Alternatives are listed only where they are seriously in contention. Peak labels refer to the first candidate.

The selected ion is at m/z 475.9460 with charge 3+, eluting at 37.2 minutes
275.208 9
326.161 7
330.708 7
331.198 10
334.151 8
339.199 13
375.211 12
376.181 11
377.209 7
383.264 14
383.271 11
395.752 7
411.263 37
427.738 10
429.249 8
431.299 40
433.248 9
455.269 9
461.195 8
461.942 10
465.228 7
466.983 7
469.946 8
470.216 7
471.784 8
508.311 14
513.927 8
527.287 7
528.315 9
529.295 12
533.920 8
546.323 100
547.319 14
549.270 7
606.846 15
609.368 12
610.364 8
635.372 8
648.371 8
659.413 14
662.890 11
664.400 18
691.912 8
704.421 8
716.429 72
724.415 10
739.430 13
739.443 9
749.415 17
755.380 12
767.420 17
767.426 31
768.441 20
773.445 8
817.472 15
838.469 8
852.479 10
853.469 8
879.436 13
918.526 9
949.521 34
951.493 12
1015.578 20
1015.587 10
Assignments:
m/z 275.208: y2+
m/z 383.264: a4+
m/z 411.263: b4+
m/z 431.299: y4+
m/z 469.946: parent-H2O+++
m/z 508.311: b5+
m/z 528.315: y5-H2O+
m/z 529.295: y5-NH3+
m/z 546.323: y5+
m/z 609.368: b6+
m/z 659.413: y6+
m/z 662.890: y13++
m/z 716.429: y7+
m/z 739.430: a8+
m/z 749.415: b8-H2O+
m/z 767.426: b8+
m/z 817.472: y8+
m/z 918.526: y9+
m/z 1015.578: y10+
Hits: {"TLT(-18.01)LPTTGIDVGKK": "60%", "T(-18.01)LTLPTTGIDVGKK": "25%", "other": "15%"}
Too few site-determining ions to place the modification firmly.
Measured neutral mass: 1424.816 Da

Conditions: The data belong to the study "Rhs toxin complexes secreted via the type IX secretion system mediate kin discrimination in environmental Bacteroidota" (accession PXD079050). Species sampled: Chryseobacterium nematophagum. Recorded for this sample: material: culture supernatant (secreted proteins); time: overnight culture; extract: TCA precipitation. Digestion: trypsin. Analysis was carried out on timsTOF HT.